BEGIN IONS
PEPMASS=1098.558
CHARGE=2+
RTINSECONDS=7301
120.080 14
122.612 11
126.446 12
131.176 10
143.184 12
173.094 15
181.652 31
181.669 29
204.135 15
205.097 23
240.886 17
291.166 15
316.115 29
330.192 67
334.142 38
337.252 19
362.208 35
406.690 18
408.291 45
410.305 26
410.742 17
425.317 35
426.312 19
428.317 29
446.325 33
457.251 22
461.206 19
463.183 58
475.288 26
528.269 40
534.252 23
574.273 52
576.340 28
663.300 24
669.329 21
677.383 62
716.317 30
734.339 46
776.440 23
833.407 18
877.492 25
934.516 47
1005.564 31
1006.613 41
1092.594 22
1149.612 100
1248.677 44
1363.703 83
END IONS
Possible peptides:
#1 FGEEVTAVDVGSAGTVTTLASGK (99%)
Chemical formula: C94H154N24O36; Theoretical neutral mass: 2195.0958 Da; Bond coverage: 19 of 22; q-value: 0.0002; Species: Mycobacterium tuberculosis; Neutral mass: 2195.101 Da; Stretches of unproven order: F1-G2, V5-T6, G22-K23
Marked peaks: 120.080 Imm-F, 173.094 int(TA), 204.135 y2, 205.097 b2, 291.166 y3, 316.115 int(GEE), 334.142 b3, 362.208 y4, 463.183 b4, 475.288 y5, 576.340 y6, 663.300 b6, 677.383 y7, 716.317 b7-H2O, 734.339 b7, 776.440 y8, 833.407 b8, 877.492 y9, 934.516 y10, 1005.564 y11, 1092.594 y12, 1149.612 y13, 1248.677 y14, 1363.703 y15

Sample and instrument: Source organism: Mycobacterium tuberculosis H37Rv. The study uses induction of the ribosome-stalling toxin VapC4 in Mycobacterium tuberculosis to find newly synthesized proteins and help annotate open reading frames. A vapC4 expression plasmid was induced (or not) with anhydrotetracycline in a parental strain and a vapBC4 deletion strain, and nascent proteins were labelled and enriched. The protein sample was treated with trypsin for digestion. Run on Orbitrap Eclipse.